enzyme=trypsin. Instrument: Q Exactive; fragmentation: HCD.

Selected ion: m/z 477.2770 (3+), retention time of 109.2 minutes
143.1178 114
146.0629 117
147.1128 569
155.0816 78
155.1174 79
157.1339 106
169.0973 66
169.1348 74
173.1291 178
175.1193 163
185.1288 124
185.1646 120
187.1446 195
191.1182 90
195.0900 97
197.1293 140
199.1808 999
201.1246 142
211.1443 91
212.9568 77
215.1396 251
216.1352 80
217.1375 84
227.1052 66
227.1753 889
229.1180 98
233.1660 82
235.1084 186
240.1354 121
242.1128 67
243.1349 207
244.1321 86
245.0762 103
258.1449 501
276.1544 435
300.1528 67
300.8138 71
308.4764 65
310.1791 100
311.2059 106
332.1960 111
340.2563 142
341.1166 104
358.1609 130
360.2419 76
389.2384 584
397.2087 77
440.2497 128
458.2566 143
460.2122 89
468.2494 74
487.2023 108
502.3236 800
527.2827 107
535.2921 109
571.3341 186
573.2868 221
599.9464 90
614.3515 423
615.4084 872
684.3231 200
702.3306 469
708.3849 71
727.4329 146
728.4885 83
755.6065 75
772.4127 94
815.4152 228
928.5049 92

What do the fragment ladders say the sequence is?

Neutral precursor mass: 1428.809 Da, from m/z 477.2770 at charge 3+.

The y ladder begins at 19.018 (water plus a proton) and is read from the C-terminus:
y1 147.1128: +128.0950 = K
y2 276.1544: +129.0416 = E
y3 389.2384: +113.0840 = L/I
y4 502.3236: +113.0852 = L/I
y5 615.4084: +113.0848 = L/I
y6 728.4885: +113.0801 = L/I
Delta (MH+ - last y): 701.33 = a gap, not read here

b ladder, read from the N-terminal end, beginning with a proton (1.007):
b2 216.1352: +215.1279 = a gap consistent with K + S
b4 458.2566: +242.1214 = a gap consistent with E + L/I, or K + N, or N + Q
b5 573.2868: +115.0302 = D
b6 702.3306: +129.0438 = E
b7 815.4152: +113.0846 = L/I
b8 928.5049: +113.0897 = L/I

Putting the steps together: <215.1279><242.1214>DELLLLEK. This is not a full sequence. L = Leu or Ile.

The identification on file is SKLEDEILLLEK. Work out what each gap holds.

SK accounts for the 215.1279 gap (calc. 215.127).
LE accounts for the 242.1214 gap (calc. 242.127).
The whole peptide comes to 1428.808 Da, against 1428.809 measured.

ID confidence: secure
Fragment matches:
  147.1128 y1
  199.1808 int(IL-CO)
  215.1396 int(LE-CO)
  216.1352 b2
  227.1753 int(IL)
  243.1349 int(LE)
  245.0762 int(ED)
  258.1449 y2-H2O
  276.1544 y2
  311.2059 b3-H2O
  358.1609 int(LED)
  389.2384 y3
  440.2497 b4-H2O
  458.2566 b4
  487.2023 int(LEDE)
  502.3236 y4
  573.2868 b5
  615.4084 y5
  684.3231 b6-H2O
  702.3306 b6
  728.4885 y6
  815.4152 b7
  928.5049 b8